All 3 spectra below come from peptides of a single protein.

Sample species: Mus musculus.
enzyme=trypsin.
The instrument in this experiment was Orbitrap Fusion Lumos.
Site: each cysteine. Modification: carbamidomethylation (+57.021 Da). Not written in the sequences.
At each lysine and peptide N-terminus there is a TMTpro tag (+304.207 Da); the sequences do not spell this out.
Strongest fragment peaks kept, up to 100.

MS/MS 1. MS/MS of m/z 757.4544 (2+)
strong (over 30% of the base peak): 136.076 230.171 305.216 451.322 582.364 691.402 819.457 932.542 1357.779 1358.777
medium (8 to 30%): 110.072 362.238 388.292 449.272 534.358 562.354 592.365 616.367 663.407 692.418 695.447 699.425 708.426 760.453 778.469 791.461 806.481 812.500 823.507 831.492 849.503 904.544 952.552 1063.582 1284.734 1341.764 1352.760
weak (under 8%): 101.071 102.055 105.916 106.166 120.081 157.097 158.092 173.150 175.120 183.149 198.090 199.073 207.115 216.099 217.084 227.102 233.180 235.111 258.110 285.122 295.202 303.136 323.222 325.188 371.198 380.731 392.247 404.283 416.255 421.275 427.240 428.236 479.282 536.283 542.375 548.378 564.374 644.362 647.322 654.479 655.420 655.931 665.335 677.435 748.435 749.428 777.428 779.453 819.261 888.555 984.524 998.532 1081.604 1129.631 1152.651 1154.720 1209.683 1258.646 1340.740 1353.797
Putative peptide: GSLEQIMK (almost certain)
Marked peaks:
b5 819.46
b4 691.40
y1 451.32
y2 582.36
b6 932.54
intact tag 305.22
b2 449.27
b3 562.35
y3 695.45
b7 1063.58
b1 362.24
a5 791.46
a3 534.36
y4 823.51
a6 904.54
y5 952.55
a4 663.41
y4-NH3 806.48
a2 421.28
Q immonium 101.07
int. EQ 258.11
E immonium 102.06
y3-H2O 677.44

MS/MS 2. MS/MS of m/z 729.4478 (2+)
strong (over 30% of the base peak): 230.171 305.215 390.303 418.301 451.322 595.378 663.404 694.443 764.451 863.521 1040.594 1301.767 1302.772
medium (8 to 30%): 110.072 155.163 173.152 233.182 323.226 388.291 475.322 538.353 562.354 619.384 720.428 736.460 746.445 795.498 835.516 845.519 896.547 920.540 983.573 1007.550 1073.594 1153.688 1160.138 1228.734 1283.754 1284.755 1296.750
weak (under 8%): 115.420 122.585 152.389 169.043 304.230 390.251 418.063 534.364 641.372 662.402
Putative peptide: LGSTTVGSK (almost certain)
Marked peaks:
y3 595.38
b1 418.30
intact tag 305.22
b5 764.45
y1 451.32
a1 390.30
y4 694.44
b6 863.52
b4 663.40
y8 1040.59
b2 475.32
b3 562.35
b5-H2O 746.45
y5 795.50
y2 538.35
b7 920.54
a5 736.46
y6 896.55
y7 983.57
a3 534.36

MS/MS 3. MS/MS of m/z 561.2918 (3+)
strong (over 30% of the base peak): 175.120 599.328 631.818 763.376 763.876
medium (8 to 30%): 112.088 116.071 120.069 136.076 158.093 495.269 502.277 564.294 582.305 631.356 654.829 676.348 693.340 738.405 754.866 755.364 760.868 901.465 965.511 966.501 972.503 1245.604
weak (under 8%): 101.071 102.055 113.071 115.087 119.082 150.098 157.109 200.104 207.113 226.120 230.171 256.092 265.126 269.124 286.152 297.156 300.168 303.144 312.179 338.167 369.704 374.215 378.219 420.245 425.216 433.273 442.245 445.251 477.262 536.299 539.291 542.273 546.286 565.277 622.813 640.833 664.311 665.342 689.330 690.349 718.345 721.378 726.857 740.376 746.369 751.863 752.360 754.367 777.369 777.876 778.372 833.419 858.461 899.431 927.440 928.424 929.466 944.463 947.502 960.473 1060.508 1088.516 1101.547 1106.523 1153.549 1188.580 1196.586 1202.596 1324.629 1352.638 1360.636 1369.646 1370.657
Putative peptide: DGSEAYRPGAAQR (almost certain)
Marked peaks:
y6 599.33
y12^2 631.82
y1 175.12
y9^2 495.27
Y immonium 136.08
b4 693.34
y8-NH3 901.47
y7-NH3 738.41
y9-NH3 972.50
R-NH3 immonium 112.09
y12-NH3 1245.60
y6-NH3 582.31
b3 564.29
y5 502.28
y1-NH3 158.09
b10^2 654.83
b12^2 754.37
b1 420.25
y10-NH3 1101.55
E immonium 102.06
int. PGA 226.12
b5-H2O 746.37
b6 927.44
Q immonium 101.07
a4 665.34
b7^2 542.27
int. PGAA 297.16
b11^2 690.35
y11-NH3 1188.58
y7-NH3^2 369.70
b3-H2O 546.29
b2 477.26
y12-H2O^2 622.81
y2-NH3 286.15
y3 374.22
int. AQ 200.10
y4 445.25
a3 536.30
y6^2 300.17
y1-H2O 157.11
y7^2 378.22
int. PGAAQ 425.22

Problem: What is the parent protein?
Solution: Serine/threonine-protein kinase MARK1 (Mark1, Q8VHJ5).

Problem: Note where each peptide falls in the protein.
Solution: GSLEQIMK (300-307), LGSTTVGSK (461-469), DGSEAYRPGAAQR (571-583).

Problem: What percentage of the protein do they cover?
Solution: 4%, that is 30 of 795 residues.